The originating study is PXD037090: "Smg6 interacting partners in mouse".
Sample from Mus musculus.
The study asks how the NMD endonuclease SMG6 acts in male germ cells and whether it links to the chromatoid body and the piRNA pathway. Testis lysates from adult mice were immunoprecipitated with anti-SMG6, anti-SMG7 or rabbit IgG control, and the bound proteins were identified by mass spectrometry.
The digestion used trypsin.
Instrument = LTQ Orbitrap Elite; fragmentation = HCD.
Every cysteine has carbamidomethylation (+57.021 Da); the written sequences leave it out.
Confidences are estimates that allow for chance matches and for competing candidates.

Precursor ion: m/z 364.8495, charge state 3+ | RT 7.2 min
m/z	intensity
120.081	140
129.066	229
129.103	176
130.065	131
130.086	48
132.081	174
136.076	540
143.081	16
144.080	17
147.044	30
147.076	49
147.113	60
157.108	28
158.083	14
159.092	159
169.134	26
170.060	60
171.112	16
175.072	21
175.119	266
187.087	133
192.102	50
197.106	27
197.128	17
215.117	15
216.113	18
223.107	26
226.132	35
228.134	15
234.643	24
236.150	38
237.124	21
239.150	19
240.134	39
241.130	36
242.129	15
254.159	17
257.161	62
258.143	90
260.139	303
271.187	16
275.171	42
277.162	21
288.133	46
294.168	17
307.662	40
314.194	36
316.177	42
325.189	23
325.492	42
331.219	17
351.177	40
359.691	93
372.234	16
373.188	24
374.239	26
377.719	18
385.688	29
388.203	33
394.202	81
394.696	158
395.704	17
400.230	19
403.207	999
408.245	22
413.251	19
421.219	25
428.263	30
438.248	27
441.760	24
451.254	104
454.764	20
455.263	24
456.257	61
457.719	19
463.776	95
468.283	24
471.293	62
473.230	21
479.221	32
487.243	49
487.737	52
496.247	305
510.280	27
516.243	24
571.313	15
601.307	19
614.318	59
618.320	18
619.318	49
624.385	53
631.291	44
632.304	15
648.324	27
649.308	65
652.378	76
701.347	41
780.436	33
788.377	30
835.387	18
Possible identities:
  TWSSYHRR, firm, 99%
Intensity explained: 54%; Observed mass: 1091.527 Da; Order not fixed by the main ion series: none
Fragment assignments: 136.076 = Y immonium; 147.076 = SS-CO internal; 157.108 = y1-H2O; 159.092 = W immonium; 175.072 = SS internal; 175.119 = y1; 226.132 = y3-NH3^2+; 234.643 = y3^2+; 260.139 = a2; 288.133 = b2; 294.168 = HR internal; 307.662 = y4-NH3^2+; 314.194 = y2-NH3; 316.177 = y4^2+; 331.219 = y2; 351.177 = y5-NH3^2+; 359.691 = y5^2+; 394.202 = y6-H2O^2+; 394.696 = y6-NH3^2+; 403.207 = y6^2+; 451.254 = y3-NH3; 468.283 = y3; 487.243 = y7-H2O^2+; 487.737 = y7-NH3^2+; 496.247 = y7^2+; 614.318 = y4-NH3; 701.347 = y5-NH3; 788.377 = y6-NH3